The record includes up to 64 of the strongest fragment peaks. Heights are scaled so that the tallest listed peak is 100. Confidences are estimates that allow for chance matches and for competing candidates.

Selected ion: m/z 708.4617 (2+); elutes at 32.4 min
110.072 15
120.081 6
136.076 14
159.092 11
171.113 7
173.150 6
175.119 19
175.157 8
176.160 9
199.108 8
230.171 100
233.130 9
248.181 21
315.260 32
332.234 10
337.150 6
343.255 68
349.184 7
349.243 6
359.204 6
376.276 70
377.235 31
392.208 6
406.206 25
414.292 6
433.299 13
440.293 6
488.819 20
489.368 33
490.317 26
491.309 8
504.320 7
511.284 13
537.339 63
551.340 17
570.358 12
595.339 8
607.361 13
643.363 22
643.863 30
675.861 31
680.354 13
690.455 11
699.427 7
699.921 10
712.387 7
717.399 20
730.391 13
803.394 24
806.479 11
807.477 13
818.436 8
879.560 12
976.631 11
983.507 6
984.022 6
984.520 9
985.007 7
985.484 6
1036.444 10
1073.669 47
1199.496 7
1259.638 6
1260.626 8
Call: (+229.16)-IPPPLVHGK(+229.16) (prob. 99%)
Molecular formula: C62[13C]8H116N14[15N]2O14
Mass error: +1.6 ppm
Bonds covered: 5 of 8
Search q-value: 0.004
Precursor neutral mass: 1414.909 Da
Residues the ladder does not order: P4-V6
Fragment annotation: immonium H = 110.072 | cleaved tag = 230.171 | a1 = 315.260 | b1 = 343.255 | y1 = 376.276 | y2 = 433.299 | PPPLV internal = 504.320 | y8 2+ = 537.339 | y3 = 570.358 | y6 = 879.560 | y8 = 1073.669

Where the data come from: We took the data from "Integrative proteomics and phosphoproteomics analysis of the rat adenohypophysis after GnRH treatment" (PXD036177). Origin (species): Rattus norvegicus. The sample: material: adenohypophysis; multiplexed conditions: negative control and GnRH (gonadorelin) treated. Enzymatic digestion was performed using trypsin. Fragment spectra were generated by HCD and measured on Q Exactive HF.